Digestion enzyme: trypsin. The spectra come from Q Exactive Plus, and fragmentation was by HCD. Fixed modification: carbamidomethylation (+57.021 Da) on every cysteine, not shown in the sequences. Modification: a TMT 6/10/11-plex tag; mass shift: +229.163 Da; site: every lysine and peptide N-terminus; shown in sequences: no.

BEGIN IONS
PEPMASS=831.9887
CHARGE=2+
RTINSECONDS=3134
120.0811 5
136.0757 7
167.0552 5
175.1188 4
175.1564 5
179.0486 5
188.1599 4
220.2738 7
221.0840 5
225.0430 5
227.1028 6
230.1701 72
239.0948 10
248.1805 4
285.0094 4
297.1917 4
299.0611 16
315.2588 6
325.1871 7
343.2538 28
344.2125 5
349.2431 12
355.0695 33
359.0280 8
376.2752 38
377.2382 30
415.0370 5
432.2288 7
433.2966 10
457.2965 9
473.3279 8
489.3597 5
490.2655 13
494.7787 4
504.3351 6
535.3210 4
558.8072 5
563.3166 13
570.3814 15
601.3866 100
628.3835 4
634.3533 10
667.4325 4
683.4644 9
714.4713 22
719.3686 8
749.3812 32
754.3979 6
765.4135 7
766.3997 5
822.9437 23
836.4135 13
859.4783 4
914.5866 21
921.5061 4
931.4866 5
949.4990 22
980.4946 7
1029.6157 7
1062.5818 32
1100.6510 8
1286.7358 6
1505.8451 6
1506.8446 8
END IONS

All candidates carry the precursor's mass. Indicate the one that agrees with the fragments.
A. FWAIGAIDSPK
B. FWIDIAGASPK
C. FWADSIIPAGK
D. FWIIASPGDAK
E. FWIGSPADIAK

FWADSIIPAGK, candidate C.

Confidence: confident
Fragment assignments: 120.0811 = immonium F | 230.1701 = whole tag | 349.2431 = a1 | 376.2752 = y1 | 377.2382 = b1 | 433.2966 = y2 | 504.3351 = y3 | 535.3210 = a2 | 563.3166 = b2 | 601.3866 = y4 | 634.3533 = b3 | 714.4713 = y5 | 749.3812 = b4 | 836.4135 = b5 | 914.5866 = y7 | 921.5061 = a6 | 931.4866 = b6-H2O | 949.4990 = b6 | 1029.6157 = y8 | 1062.5818 = b7 | 1100.6510 = y9 | 1286.7358 = y10